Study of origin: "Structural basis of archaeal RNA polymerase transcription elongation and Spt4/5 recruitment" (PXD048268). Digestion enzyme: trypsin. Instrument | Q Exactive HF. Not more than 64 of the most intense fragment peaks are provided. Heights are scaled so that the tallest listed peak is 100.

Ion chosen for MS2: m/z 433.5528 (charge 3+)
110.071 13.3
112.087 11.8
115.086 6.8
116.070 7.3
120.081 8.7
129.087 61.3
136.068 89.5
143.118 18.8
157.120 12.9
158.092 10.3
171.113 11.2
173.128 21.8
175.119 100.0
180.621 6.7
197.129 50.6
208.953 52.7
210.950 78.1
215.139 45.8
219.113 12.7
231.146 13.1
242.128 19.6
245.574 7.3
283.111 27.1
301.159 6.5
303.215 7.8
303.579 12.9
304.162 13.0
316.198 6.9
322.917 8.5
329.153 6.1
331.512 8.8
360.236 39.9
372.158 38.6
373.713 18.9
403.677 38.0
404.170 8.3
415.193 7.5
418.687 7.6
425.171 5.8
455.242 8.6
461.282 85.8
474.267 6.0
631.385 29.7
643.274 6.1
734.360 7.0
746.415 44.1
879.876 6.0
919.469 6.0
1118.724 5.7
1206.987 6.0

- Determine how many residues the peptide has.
  Its length is 11 residues.

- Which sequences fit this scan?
  EIM(+15.99)YDGITGKR (prob. 99%)

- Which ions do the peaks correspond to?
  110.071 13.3 none
112.087 11.8 immonium R-NH3
115.086 6.8 none
116.070 7.3 none
120.081 8.7 none
129.087 61.3 none
136.068 89.5 none
143.118 18.8 int. GI-CO
157.120 12.9 none
158.092 10.3 y1-NH3+
171.113 11.2 int. GI
173.128 21.8 none
175.119 100.0 y1+
180.621 6.7 y3++
197.129 50.6 none
208.953 52.7 none
210.950 78.1 none
215.139 45.8 a2+
219.113 12.7 none
231.146 13.1 y4++
242.128 19.6 none
245.574 7.3 none
283.111 27.1 none
301.159 6.5 none
303.215 7.8 y2+
303.579 12.9 none
304.162 13.0 none
316.198 6.9 y6++
322.917 8.5 none
329.153 6.1 none
331.512 8.8 none
360.236 39.9 y3+
372.158 38.6 b3-H2O+
373.713 18.9 y7++
403.677 38.0 none
404.170 8.3 none
415.193 7.5 none
418.687 7.6 none
425.171 5.8 none
455.242 8.6 y8++
461.282 85.8 y4+
474.267 6.0 none
631.385 29.7 y6+
643.274 6.1 none
734.360 7.0 none
746.415 44.1 y7+
879.876 6.0 none
919.469 6.0 none
1118.724 5.7 none
1206.987 6.0 none

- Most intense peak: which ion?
  The peak at m/z 175.119 is assigned to y1+, which represents the last residue (R), charge 1+.

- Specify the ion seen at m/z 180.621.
  Assignment for m/z 180.621: y3++, i.e. the last 3 residues (GKR), charge 2+.

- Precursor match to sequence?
  The theoretical value, m/z 433.5518, yields a relative error of +2.3 ppm.